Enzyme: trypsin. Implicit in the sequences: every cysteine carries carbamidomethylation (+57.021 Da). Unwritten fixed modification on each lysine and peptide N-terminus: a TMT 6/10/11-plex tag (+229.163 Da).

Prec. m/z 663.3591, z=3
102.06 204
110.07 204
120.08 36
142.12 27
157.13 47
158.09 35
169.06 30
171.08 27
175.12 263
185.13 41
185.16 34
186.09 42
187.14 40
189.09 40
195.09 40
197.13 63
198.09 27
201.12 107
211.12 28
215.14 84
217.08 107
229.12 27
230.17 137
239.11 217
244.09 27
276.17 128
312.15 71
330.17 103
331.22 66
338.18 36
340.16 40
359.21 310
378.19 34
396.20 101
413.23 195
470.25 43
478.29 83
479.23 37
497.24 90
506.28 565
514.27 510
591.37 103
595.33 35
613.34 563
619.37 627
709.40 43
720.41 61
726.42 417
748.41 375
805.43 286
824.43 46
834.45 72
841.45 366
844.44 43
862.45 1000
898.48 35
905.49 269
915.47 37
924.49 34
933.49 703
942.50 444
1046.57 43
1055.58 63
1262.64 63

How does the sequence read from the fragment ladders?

Precursor at m/z 663.3591 and 3+, hence neutral mass 1987.055 Da.

The y series goes from the C-terminus, and its starting value is water plus a proton (19.018):
y1 175.12: +156.10 = R
y2 276.17: +101.05 = T
y3 413.23: +137.06 = H
y4 514.27: +101.04 = T
y5 613.34: +99.07 = V
y6 726.42: +113.08 = L/I
y7 841.45: +115.03 = D
y8 942.50: +101.05 = T
y9 1055.58: +113.08 = L/I
How far from the last y ion to MH+? 932.48 = a gap (residues unknown)

The b-ion series, read from the N-terminus, with a start of 1.007 (one proton):
b1 359.21: +358.20 = E with the terminal +229.16
b2 506.28: +147.07 = F
b3 619.37: +113.09 = L/I
b4 748.41: +129.04 = E
b5 805.43: +57.02 = G
b6 862.45: +57.02 = G
b7 933.49: +71.04 = A
b8 1046.57: +113.08 = L/I
b10 1262.64: +216.07 = possibly D + T, or E + S (order not shown)

The peptide matched here is EFLEGGALTDIVTHTR; its mass is calculated as 1987.058 Da. Caveat: nothing in these steps tells L from I.

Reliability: high, 99%
Explained peaks: 102.06: imm. E, 110.07: imm. H, 120.08: imm. F, 157.13: AL-CO internal, 158.09: y1-NH3, 175.12: y1, 185.13: AL internal, 186.09: GGA internal, 187.14: LT-CO internal, 189.09: TD-CO internal, 197.13: LT-H2O internal, 201.12: VT internal, 211.12: TH-CO internal, 215.14: LT internal, 217.08: TD internal, 229.12: DI internal, 230.17: tag ion, 239.11: TH internal, 244.09: EGG internal, 276.17: y2, 312.15: LTD-H2O internal, 330.17: LTD internal, 331.22: a1, 338.18: VTH internal, 340.16: THT internal, 359.21: b1, 396.20: y3-NH3, 413.23: y3, 478.29: a2, 497.24: y4-NH3, 506.28: b2, 514.27: y4, 591.37: a3, 595.33: y5-H2O, 613.34: y5, 619.37: b3, 709.40: y6-NH3, 720.41: a4, 726.42: y6, 748.41: b4, 805.43: b5, 824.43: y7-NH3, 834.45: a6, 841.45: y7, 844.44: b6-H2O, 862.45: b6, 898.48: b15-H2O²⁺, 905.49: a7, 915.47: b7-H2O, 924.49: y8-H2O, 933.49: b7, 942.50: y8, 1046.57: b8, 1055.58: y9, 1262.64: b10